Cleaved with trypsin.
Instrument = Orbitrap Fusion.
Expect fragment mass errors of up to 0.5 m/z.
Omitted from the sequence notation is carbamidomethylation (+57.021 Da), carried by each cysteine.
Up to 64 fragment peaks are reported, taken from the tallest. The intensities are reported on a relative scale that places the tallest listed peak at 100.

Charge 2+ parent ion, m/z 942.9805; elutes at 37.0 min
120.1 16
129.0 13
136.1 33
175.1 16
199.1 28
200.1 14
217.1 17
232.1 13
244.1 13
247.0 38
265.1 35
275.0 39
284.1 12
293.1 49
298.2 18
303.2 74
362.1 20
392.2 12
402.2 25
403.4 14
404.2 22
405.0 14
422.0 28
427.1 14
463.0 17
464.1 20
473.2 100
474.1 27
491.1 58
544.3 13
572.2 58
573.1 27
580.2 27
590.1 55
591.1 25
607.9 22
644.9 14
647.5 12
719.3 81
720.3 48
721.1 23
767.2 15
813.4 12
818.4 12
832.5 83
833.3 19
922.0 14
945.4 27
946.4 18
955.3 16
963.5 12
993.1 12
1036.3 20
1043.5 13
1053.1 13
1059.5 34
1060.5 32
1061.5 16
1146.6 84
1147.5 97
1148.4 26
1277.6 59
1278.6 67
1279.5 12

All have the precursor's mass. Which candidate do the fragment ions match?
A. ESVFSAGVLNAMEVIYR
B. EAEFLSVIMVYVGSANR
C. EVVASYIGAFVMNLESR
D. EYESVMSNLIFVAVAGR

Answer: D

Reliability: 0.99
Annotated peaks:
120.1 immonium F
136.1 immonium Y
175.1 y(1)
232.1 y(2)
265.1 a(2)
275.0 b(2)-H2O
293.1 b(2)
303.2 y(3)
402.2 y(4)
422.0 b(3)
473.2 y(5)
474.1 y(5) isotope
491.1 b(4)-H2O
572.2 y(6)
573.1 y(6) isotope
580.2 a(5)
590.1 b(5)-H2O
591.1 b(5)-H2O isotope
719.3 y(7)
720.3 y(7) isotope
832.5 y(8)
833.3 y(8) isotope
945.4 y(9)
946.4 y(9) isotope
1036.3 b(9)-NH3
1059.5 y(10)
1146.6 y(11)
1277.6 y(12)